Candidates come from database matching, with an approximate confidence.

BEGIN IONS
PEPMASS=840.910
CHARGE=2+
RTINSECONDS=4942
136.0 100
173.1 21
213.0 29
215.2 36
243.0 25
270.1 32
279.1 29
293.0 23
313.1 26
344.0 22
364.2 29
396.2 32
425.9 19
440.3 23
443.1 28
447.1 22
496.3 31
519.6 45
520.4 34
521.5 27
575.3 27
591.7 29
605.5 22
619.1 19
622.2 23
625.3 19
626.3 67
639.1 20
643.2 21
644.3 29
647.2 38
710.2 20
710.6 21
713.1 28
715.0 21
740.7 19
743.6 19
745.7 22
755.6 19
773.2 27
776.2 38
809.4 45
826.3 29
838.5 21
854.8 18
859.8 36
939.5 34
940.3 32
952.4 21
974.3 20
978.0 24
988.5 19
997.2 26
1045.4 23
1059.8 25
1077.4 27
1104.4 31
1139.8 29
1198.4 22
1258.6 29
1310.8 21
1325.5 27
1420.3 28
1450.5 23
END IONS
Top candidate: EILGTEVTQAEM[+15.9949]STR, firm
Molecular formula: C68H117N19O28S; Cleavages seen: 8 of 14; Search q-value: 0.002; Protein's organism: Cupriavidus necator; Observed mass: 1679.805 Da; Residues the ladder does not order: G4-E6, E11-R15
Identified fragments: 519.6 [y9 2+] | 776.2 [y14 2+] | 215.2 [a2] | 939.5 [y8] | 496.3 [b5-H2O] | 1325.5 [y12] | 243.0 [b2] | 622.2 [y5-NH3] | 643.2 [b6] | 838.5 [y7] | 639.1 [y5] | 710.2 [y6] | 625.3 [b6-H2O]

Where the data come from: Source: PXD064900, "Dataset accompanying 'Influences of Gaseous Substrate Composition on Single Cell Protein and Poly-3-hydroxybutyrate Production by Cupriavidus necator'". Taxon: Cupriavidus necator H16. Cell lysis and trypsin digestion by pressure cycling; nanoLC 240 min on Ultimate 3000 with Orbitrap Fusion Lumos, data-dependent OT-IT acquisition; label-free quantification in Proteome Discoverer. Sample details: strain: H16 (ATCC 17699); material: cell pellet; medium: defined minimal medium DSM 55 modified. Protease used: trypsin. MS used: Orbitrap Fusion Lumos. Fragment masses are of low resolution, good to about 0.5 m/z.